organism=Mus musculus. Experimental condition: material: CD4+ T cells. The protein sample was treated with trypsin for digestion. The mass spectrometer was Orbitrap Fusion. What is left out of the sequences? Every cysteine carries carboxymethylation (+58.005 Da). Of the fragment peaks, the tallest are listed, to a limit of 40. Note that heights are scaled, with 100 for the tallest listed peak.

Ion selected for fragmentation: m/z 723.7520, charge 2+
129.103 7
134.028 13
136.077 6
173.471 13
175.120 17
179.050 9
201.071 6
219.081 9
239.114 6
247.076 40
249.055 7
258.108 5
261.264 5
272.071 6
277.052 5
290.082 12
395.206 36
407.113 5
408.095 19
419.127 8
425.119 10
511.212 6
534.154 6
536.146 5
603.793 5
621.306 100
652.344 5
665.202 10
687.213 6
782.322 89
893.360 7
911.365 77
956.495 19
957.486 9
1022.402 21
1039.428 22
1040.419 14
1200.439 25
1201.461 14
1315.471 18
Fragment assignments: y1 +R (175.120); y3 +GY (395.206); y5 +PE (621.306); y6 +C (782.322); y7 +E (911.365); y8 +Q (1039.428); y9 +C (1200.439); y10 +D (1315.471); b2 +MD (247.076); b3 +C (408.095); b4 +Q (536.146); b5 +E (665.202); y7-H2O (893.360); y8-NH3 (1022.402); y8-H2O++ (511.212); a2 (219.081); internal-DC-CO (249.055); internal-DC (277.052); internal-CQ (290.082); internal-CQE (419.127); internal-DCQE (534.154); Y immonium (136.077)
Interpretation: MDCQECPEGYR - 99%
Share of listed intensity explained: 78%
Backbone bonds with an ion: 8 of 10
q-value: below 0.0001
Source protein: Filamin-A (Flna, Q8BTM8)
Protein positions: 2474-2484